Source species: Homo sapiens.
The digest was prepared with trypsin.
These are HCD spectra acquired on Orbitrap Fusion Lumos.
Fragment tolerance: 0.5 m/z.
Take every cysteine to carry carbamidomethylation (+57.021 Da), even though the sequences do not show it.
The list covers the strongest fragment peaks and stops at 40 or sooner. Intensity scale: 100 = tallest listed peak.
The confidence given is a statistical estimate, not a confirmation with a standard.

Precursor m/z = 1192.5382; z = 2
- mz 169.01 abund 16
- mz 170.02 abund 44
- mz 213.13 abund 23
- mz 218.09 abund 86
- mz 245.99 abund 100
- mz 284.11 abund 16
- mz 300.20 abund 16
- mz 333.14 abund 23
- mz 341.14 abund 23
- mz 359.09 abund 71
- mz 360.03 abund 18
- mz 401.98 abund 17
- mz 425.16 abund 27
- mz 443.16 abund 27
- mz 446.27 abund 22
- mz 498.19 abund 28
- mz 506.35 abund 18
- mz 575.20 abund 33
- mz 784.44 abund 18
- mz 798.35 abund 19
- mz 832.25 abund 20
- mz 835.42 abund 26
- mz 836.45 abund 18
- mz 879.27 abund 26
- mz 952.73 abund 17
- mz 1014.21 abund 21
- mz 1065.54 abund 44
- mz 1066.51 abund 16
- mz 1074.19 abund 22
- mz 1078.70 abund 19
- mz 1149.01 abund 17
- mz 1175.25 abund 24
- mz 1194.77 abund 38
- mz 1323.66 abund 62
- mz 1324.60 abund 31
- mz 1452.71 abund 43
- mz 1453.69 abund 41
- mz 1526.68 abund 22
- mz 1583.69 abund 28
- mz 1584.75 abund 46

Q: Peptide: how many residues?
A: The peptide has 20 residues.

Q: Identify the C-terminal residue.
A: R = arginine.

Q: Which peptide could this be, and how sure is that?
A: NMIPDTEMEEETEFLELGTR
Confidence in the match: 99%

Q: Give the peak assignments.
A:
  218.09 a2+
  245.99 b2+
  333.14 y3+
  341.14 b3-H2O+
  359.09 b3+
  360.03 b3+ isotope
  446.27 y4+
  575.20 y5+
  784.44 b7-NH3+
  835.42 y7+
  836.45 y7+ isotope
  1065.54 y9+
  1066.51 y9+ isotope
  1194.77 y10+
  1323.66 y11+
  1324.60 y11+ isotope
  1452.71 y12+
  1453.69 y12+ isotope
  1583.69 y13+

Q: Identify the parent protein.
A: Protein prune homolog 2 (PRUNE2, Q8WUY3), residues 2734 to 2753.